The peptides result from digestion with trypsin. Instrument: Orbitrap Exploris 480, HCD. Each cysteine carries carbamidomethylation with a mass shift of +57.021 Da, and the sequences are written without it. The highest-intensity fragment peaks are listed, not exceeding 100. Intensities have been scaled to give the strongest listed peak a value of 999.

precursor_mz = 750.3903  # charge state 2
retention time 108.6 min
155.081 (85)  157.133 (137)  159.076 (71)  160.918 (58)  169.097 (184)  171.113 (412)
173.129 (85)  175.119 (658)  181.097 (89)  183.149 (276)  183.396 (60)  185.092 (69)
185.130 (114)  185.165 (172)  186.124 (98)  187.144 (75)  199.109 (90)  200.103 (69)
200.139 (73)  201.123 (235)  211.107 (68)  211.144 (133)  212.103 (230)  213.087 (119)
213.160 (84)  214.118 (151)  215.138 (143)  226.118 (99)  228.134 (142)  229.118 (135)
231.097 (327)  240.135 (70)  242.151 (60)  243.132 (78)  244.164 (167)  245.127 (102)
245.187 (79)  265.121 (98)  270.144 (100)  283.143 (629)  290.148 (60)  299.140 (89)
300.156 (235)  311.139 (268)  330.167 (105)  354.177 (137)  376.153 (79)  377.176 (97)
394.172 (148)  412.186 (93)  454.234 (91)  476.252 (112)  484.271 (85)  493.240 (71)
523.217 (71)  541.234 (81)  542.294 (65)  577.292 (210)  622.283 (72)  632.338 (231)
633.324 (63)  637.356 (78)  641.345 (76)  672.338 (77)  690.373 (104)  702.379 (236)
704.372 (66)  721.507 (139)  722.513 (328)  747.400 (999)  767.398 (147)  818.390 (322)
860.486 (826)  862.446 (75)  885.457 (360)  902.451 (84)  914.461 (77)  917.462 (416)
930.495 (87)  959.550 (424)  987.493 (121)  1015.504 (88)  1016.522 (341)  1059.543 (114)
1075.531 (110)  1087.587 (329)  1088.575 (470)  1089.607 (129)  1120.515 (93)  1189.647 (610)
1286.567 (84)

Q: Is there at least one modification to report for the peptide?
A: Modifications to report: none.

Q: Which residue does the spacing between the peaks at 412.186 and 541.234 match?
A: The separation is 129.048, consistent with glutamate (E) at residue mass 129.043.

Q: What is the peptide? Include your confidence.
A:
  FYTEVLGLTVSDR [firm, 99%]

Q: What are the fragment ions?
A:
  747.400 y7
  860.486 y8
  175.119 y1
  283.143 a2
  1189.647 y11
  1088.575 y10
  959.550 y9
  311.139 b2
  577.292 y5
  394.172 b3-H2O
  476.252 y4
  330.167 int. TEV
  690.373 y6
  377.176 y3
  412.186 b3
  541.234 b4
  622.283 b5-H2O
  523.217 b4-H2O
  290.148 y2

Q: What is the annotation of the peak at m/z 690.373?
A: Ion y6 is the peak at m/z 690.373: the last 6 residues (LTVSDR), charge 1+.

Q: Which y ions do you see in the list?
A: y1, y2, y3, y4, y5, y6, y7, y8, y9, y10 and y11.

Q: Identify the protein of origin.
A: Glyoxalase/bleomycin resistance protein/dihydroxybiphenyl dioxygenase (Rmet_5200, Q1LCR7), residues 25 to 37.

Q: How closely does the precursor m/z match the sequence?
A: Theoretical m/z = 750.3907, thus error = -0.5 ppm.